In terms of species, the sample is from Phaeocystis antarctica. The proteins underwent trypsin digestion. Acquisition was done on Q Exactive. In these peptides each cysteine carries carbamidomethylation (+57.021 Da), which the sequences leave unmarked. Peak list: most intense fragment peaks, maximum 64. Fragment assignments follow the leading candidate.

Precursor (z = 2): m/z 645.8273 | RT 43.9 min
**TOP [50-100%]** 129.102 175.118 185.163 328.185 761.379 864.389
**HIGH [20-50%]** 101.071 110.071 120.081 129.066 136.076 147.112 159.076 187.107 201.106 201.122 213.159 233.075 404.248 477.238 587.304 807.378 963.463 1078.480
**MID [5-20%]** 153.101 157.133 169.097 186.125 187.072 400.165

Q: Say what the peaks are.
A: int GT (159.08), y1 (175.12), a2 (185.16), b2 (213.16), b3 (328.19), y5 (477.24), y8 (807.38), y9 (864.39), y10 (963.46), y11 (1078.48)

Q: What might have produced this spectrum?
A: VLDVGCGIGGTSR 99%